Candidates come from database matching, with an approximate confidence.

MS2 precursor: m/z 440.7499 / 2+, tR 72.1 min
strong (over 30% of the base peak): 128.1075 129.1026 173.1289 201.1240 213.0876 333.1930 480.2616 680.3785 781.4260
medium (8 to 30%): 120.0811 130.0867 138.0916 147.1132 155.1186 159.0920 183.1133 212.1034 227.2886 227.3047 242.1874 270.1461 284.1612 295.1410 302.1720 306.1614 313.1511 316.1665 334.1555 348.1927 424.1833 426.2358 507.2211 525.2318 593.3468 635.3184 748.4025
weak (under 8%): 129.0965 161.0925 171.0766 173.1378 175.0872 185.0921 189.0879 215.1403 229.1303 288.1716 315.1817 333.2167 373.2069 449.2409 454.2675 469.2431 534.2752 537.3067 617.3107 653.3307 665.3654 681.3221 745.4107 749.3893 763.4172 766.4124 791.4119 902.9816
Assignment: VTSIFWK (prob. 99%)
Mods: none
Molecular formula: C44H65N9O10
Monoisotopic mass: 879.4854 Da
Precursor mass error: -0.2 ppm
Intensity explained: 66%
Backbone bonds with an ion: 6 of 6
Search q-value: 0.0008
Annotation: 129.10 [y_1-H2O+], 173.13 [a_2+], 680.38 [y_5+], 781.43 [y_6+], 333.19 [y_2+], 480.26 [y_3+], 201.12 [b_2+], 120.08 [imm F], 159.09 [imm W], 348.19 [internal-SIF], 147.11 [y_1+], 593.35 [y_4+], 284.16 [internal-TSI-H2O], 334.16 [internal-FW], 183.11 [b_2-H2O+], 130.09 [y_1-NH3+], 306.16 [internal-FW-CO], 302.17 [internal-TSI], 316.17 [y_2-NH3+], 270.15 [b_3-H2O+], 763.42 [y_6-H2O+], 449.24 [internal-TSIF], 534.28 [internal-SIFW], 171.08 [internal-TS-H2O], 189.09 [internal-TS], 315.18 [y_2-H2O+], 161.09 [internal-TS-CO]

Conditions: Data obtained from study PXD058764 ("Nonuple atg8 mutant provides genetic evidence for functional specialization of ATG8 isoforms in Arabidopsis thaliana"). Biological source: Arabidopsis thaliana. Experimental condition: strain: Col-0; material: seedlings, 7-day-old; extract: streptavidin pull-down of biotinylated proteins, on-bead trypsin digest. Protease used: trypsin. The peptide ions were fragmented by HCD; the mass spectrometer was Orbitrap Exploris 480.